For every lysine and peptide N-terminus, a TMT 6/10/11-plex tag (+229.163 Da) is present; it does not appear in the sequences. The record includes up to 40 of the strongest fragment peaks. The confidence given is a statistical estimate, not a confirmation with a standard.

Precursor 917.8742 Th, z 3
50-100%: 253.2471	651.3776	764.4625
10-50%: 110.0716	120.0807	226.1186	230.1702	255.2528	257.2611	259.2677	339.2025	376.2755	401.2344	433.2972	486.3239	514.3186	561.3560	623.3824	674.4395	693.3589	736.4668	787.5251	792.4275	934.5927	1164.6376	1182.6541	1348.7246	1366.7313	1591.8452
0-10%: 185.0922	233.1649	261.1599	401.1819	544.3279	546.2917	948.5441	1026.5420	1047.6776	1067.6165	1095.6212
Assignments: 376.2755 y1 +K; 433.2972 y2 +G; 561.3560 y3 +Q; 674.4395 y4 +I; 787.5251 y5 +I; 934.5927 y6 +F; 1047.6776 y7 +I; 401.2344 b2 +NG; 514.3186 b3 +L; 651.3776 b4 +H; 764.4625 b5 +L; 948.5441 b7 +PS; 1095.6212 b8 +F; 1182.6541 b9 +S; 1366.7313 b11 +PS; 1591.8452 b13 +PQ; 544.3279 y3-NH3; 1164.6376 b9-H2O; 1348.7246 b11-H2O; 486.3239 a3; 623.3824 a4; 736.4668 a5; 1067.6165 a8; 185.0922 PS internal; 226.1186 PQ internal; 233.1649 IF-CO internal; 261.1599 IF internal; 339.2025 PQL internal; 110.0716 Imm-H; 120.0807 Imm-F; 230.1702 intact tag
Leading candidate: NGLHLPSFSPSPQLIFIIQGK
Match probability: 99%
Alternative assignments: none found
Mods: only the fixed ones
Elemental formula: C124[13C]8H209N29[15N]2O32
Intensity explained: 75%
Specificity: one end was not made by the enzyme
Stretches of unproven order: N1-G2, P6-S7, P10-S11, P12-Q13

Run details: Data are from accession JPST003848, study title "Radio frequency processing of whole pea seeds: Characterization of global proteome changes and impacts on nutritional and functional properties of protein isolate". The sample analysed here came from Lathyrus oleraceus subsp. oleraceus. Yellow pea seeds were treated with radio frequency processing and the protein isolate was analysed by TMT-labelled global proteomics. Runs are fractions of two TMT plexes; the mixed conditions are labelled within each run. Sample details: material: seed protein isolate. Enzyme: trypsin. MS/MS acquired on Q Exactive.